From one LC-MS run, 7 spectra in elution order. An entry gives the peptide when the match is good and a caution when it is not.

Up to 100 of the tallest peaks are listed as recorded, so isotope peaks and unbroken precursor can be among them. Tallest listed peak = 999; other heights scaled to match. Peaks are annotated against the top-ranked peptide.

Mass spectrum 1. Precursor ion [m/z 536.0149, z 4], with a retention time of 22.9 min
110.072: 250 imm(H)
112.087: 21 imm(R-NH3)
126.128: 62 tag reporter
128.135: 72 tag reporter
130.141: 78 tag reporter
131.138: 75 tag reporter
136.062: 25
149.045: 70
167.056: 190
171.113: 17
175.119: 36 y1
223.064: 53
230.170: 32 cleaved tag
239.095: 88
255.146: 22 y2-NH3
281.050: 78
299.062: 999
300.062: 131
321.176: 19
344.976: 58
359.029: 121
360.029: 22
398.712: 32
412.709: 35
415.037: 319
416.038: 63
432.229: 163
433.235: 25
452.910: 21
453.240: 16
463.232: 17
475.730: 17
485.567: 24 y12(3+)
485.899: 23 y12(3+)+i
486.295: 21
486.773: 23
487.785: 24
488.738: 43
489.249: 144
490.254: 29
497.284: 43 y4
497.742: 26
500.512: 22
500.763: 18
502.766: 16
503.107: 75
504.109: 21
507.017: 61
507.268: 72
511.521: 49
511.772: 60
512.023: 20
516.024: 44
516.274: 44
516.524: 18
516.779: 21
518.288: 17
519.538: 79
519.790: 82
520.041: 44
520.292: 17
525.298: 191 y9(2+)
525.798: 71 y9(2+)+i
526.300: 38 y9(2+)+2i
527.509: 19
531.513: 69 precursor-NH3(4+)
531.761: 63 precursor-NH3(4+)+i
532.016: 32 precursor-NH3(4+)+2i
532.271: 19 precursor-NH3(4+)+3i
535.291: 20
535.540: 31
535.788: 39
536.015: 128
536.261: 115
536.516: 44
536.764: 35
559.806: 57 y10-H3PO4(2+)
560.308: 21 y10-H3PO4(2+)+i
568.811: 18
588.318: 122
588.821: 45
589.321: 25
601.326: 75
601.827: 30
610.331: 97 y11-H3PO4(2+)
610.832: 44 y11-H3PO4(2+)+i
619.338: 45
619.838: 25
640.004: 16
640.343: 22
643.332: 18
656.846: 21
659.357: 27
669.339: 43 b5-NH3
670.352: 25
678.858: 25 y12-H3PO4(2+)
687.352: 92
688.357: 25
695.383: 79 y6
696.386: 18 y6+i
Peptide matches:
1. [+229.1629]-SNGPTHTS[+79.9663]PTRPTPQPR with an M+1 precursor | speculative
2. [+229.1629]-S[+79.9663]N[+0.9840]GPTHTSPTRPTPQPR | speculative

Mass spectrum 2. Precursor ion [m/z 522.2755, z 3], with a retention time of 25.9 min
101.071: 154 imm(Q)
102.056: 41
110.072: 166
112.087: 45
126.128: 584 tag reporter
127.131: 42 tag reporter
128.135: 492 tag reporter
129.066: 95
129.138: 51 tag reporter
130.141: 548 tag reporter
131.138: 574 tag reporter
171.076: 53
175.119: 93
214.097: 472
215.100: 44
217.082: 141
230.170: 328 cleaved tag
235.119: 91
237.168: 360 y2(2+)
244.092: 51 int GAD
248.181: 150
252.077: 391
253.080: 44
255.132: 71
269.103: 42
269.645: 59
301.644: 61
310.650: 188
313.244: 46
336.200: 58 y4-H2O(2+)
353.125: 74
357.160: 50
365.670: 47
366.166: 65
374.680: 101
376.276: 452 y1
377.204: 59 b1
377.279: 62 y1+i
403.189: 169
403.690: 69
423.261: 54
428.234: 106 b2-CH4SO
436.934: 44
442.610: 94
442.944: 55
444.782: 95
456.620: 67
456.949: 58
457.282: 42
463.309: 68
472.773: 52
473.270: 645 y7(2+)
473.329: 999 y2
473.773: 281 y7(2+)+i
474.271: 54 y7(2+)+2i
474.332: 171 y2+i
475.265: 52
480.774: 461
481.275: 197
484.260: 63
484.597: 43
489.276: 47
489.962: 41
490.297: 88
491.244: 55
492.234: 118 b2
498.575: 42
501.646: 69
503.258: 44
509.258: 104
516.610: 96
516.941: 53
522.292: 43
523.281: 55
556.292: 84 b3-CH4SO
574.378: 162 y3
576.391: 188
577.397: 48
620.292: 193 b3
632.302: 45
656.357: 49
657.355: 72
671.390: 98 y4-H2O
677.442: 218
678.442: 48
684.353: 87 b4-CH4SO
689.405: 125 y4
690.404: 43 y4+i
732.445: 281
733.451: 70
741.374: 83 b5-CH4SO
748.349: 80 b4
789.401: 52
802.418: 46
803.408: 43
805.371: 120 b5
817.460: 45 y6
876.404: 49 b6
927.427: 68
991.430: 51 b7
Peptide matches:
1. [+229.1629]-M[+15.9949]N[+0.9840]QQGADTPK[+229.1629] | good
2. [+229.1629]-M[+15.9949]NQ[+0.9840]QGADTPK[+229.1629] | speculative
The peaks do not settle the modification site.
Share of listed intensity explained: 54%; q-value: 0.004; Residues whose order the peaks leave open: none

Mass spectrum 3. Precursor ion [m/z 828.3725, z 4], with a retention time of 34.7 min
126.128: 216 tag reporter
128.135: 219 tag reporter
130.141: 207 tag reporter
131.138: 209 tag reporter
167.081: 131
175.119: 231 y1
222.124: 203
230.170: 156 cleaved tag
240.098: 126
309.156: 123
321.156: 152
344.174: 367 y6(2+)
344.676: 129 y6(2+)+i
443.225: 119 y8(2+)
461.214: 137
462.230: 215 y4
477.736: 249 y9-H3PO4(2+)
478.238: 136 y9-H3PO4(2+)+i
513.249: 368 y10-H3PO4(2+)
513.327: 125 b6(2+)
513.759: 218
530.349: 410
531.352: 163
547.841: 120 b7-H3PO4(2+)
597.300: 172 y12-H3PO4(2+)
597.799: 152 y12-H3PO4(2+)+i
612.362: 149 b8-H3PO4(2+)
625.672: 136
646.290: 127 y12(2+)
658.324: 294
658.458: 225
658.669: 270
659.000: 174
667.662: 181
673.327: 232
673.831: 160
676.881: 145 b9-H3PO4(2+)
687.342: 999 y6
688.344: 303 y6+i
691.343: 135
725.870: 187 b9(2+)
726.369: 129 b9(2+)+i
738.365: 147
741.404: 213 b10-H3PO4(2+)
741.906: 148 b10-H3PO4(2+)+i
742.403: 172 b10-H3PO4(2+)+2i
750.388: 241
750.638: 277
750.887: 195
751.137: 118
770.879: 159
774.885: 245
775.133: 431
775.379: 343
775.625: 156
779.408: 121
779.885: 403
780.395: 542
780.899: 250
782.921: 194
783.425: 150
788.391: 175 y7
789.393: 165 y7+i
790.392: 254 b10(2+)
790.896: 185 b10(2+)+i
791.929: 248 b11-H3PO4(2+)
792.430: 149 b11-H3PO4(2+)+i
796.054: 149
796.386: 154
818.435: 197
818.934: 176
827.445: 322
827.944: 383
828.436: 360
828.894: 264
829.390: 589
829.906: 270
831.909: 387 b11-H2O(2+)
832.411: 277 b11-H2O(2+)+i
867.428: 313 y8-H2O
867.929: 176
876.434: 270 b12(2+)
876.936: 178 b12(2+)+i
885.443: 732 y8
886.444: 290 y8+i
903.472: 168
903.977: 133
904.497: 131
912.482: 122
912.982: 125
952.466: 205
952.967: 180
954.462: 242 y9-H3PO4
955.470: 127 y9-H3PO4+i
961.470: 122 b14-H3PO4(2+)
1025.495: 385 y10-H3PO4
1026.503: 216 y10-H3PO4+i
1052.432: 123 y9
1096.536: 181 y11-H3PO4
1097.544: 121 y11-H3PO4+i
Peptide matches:
1. [+229.1629]-AK[+229.1629]PAAQS[+79.9663]EEETATS[+79.9663]PAAS[+79.9663]PTPQSAER | fair
2. [+229.1629]-AK[+229.1629]PAAQS[+79.9663]EEETAT[+79.9663]SPAAS[+79.9663]PTPQSAER | speculative
The peaks do not settle the modification site.

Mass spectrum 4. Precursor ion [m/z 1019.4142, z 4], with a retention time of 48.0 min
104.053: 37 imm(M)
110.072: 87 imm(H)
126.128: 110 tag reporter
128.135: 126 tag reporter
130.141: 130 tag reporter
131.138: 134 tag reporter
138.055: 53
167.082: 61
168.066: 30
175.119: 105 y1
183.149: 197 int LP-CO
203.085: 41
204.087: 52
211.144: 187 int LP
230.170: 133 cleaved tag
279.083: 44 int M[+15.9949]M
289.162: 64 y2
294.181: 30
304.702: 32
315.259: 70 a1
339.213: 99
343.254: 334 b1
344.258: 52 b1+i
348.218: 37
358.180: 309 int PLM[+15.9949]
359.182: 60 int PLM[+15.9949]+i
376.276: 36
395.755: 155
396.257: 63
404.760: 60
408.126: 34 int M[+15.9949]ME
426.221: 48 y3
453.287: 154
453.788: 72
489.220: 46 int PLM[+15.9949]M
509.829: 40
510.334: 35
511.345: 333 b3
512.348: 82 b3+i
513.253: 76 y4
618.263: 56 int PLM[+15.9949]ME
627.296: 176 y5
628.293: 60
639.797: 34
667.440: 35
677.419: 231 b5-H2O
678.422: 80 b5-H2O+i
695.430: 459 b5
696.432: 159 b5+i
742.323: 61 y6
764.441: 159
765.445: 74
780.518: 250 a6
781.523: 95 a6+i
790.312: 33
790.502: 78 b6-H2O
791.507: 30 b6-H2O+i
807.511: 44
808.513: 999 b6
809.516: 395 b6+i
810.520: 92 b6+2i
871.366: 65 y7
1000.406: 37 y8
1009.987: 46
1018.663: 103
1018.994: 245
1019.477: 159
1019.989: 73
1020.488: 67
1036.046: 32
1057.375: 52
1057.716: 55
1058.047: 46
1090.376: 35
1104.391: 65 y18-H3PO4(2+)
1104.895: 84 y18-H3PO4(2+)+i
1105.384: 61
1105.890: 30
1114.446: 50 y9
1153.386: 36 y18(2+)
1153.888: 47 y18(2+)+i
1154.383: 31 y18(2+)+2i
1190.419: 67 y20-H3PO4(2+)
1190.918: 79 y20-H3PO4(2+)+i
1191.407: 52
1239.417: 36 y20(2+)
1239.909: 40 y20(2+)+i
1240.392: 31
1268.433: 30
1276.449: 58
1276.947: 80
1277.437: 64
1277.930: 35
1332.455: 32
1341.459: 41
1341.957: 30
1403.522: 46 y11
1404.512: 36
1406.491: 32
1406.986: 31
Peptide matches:
1. [+229.1629]-LPAPSLPLM[+15.9949]MEGNGN[+0.9840]GHEHC[+57.0215]S[+79.9663]DC[+57.0215]ENEEDNSHNR with an M+1 precursor | good
Share of listed intensity explained: 69%; Residues whose order the peaks leave open: P2-A3, P4-S5, P7-N13, G14-N15, G16-D22, C23-E24

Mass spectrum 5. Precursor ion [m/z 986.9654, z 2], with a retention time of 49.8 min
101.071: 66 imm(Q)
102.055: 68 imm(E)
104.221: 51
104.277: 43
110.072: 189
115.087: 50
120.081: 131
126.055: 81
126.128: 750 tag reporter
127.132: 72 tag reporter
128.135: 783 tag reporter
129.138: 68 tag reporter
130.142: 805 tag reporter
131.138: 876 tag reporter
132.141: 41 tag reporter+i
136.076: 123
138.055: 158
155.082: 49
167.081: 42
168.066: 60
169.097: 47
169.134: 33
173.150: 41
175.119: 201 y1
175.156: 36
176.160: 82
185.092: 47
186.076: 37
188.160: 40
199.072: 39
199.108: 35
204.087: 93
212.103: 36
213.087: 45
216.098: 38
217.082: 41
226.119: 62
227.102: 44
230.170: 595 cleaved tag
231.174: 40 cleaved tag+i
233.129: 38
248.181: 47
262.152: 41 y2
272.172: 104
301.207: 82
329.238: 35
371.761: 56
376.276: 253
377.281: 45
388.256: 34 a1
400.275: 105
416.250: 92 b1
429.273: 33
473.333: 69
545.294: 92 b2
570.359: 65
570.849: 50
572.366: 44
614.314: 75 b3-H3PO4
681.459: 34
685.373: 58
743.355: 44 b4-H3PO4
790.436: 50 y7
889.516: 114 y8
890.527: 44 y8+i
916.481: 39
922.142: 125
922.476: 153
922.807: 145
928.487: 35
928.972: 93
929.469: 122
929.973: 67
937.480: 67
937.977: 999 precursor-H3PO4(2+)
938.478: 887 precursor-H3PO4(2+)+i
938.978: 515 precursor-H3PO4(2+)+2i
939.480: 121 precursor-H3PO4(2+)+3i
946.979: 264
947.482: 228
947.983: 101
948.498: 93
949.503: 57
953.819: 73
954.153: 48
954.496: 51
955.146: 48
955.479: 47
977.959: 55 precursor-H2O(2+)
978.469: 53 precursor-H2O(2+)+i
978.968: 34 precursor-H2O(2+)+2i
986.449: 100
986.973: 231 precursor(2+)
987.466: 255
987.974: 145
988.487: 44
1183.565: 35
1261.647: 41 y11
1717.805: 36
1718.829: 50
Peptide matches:
1. [+229.1629]-WES[+79.9663]Q[+0.9840]QDVSQTLVSR | good
Share of listed intensity explained: 59%; Residues whose order the peaks leave open: Q4-D6, S8-V12

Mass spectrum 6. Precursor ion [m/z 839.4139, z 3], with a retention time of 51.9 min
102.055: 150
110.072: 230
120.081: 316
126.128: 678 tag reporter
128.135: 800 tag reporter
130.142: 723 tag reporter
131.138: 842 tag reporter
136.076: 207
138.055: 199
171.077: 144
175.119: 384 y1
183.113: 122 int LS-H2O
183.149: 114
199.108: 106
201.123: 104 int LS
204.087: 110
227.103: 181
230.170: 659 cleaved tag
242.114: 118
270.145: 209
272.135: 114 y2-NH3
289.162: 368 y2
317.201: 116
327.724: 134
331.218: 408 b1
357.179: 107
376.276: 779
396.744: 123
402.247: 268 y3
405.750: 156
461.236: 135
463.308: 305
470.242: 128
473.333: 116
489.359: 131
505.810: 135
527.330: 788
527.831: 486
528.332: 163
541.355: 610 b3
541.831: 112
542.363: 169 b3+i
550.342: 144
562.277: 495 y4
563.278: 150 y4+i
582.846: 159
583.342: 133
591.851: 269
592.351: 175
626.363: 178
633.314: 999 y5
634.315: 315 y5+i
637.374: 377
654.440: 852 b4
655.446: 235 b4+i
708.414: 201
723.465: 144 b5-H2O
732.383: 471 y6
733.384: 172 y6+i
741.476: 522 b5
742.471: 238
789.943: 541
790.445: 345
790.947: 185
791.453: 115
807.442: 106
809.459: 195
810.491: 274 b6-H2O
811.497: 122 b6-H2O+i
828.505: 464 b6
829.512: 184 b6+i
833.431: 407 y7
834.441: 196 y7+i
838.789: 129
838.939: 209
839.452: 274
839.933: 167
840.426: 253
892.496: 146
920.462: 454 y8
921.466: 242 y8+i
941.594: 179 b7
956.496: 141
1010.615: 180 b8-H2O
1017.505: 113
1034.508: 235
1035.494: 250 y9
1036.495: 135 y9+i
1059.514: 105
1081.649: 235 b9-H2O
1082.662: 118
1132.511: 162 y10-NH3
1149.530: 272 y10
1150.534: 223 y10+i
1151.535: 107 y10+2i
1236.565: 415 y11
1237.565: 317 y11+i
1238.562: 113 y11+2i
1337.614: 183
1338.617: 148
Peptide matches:
1. [+229.1629]-TPLLSSLSAT[+79.9663]SNN[+0.9840]STVAC[+57.0215]INR | fair
2. [+229.1629]-TPLLSSLSAT[+79.9663]SN[+0.9840]NSTVAC[+57.0215]INR | speculative

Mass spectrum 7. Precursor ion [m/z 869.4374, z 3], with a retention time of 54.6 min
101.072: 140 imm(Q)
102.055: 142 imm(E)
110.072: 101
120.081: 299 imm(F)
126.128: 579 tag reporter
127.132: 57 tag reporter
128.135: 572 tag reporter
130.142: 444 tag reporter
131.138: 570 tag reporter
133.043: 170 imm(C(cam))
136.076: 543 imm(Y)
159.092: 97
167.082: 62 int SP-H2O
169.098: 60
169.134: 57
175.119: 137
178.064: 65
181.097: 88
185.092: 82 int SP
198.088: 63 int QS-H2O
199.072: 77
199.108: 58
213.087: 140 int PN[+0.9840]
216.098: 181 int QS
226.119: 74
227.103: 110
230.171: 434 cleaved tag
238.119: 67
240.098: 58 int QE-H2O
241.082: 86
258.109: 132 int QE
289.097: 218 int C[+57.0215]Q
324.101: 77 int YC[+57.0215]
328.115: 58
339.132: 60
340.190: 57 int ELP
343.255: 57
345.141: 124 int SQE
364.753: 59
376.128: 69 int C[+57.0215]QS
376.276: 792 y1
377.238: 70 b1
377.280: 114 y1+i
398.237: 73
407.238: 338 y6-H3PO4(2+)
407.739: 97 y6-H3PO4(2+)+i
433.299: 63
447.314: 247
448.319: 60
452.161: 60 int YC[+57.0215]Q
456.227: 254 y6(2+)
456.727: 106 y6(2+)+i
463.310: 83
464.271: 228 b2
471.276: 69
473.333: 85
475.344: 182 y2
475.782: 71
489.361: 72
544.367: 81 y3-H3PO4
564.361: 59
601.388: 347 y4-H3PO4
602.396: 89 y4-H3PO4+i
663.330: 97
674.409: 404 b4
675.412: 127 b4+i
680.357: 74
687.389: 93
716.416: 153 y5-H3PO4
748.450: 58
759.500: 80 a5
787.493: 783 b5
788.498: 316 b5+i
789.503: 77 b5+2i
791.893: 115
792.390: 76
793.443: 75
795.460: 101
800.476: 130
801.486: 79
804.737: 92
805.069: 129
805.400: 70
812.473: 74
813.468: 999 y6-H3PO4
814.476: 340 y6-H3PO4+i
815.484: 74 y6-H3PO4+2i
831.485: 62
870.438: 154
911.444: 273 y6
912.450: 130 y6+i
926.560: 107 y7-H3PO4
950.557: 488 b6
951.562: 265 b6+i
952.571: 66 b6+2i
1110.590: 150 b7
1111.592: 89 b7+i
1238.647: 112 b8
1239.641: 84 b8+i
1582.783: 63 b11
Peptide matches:
1. [+229.1629]-FSPLLYC[+57.0215]QSQELPN[+0.9840]GS[+79.9663]VK[+229.1629] | good
Share of listed intensity explained: 78%; Residues whose order the peaks leave open: P3-L4, S9-E11, P13-S16

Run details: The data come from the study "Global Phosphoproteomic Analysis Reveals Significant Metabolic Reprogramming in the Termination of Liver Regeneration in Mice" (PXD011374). The biological material was derived from Mus musculus. The sample: material: liver; extract: phosphopeptides (IMAC enrichment). Peptides were generated by digestion with trypsin. Mass spectrometer: Q Exactive Plus. Fragmentation method: HCD.